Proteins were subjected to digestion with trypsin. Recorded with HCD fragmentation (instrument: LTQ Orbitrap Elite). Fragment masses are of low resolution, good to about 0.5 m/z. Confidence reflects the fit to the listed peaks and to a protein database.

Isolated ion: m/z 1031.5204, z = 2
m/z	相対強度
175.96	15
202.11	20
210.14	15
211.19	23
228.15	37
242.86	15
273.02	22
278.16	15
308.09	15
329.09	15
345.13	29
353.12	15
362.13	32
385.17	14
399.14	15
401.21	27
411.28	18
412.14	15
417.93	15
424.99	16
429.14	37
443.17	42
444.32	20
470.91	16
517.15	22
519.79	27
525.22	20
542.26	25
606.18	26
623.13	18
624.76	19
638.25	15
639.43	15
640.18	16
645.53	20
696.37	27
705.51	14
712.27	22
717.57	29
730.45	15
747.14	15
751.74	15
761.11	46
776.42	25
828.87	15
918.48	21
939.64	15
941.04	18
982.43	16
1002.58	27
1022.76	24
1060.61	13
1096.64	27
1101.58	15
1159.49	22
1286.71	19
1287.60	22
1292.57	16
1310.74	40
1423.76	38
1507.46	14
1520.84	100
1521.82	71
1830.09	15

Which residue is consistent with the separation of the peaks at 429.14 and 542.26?
Delta = 113.12; match: leucine or isoleucine (L/I) (residue mass 113.08).

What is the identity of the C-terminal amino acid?
Residue: lysine (K).

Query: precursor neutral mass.
It comes to 2061.026 Da, via (m/z − 1.00728) × 2.

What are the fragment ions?
- b2-H2O+, 210.14
- b2-NH3+, 211.19
- b2+, 228.15
- y3-NH3+, 345.13
- y3+, 362.13
- a4+, 401.21
- b4-H2O+, 411.28
- b4+, 429.14
- y4+ or b5-NH3+, 525.22
- b5+, 542.26
- y5+ or b6+, 639.43
- y13++, 761.11
- b7+, 776.42
- y8+, 1002.58
- prec-H2O++, 1022.76
- b10+, 1060.61
- y9+, 1101.58
- y11+, 1286.71
- b12-H2O+, 1292.57
- b12+, 1310.74
- y12+, 1423.76
- y13+, 1520.84
- y13+ isotope, 1521.82

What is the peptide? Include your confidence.
VQSNIPHGQVSYINYQSK
Estimated probability: 0.99

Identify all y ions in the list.
y3, y8, y9, y11, y12 and y13.

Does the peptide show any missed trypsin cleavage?
There are none.

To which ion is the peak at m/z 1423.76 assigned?
Assignment for m/z 1423.76: y12+, i.e. the last 12 residues (HGQVSYINYQSK), charge 1+.

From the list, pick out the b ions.
b2, b4, b5, b7, b10 and b12.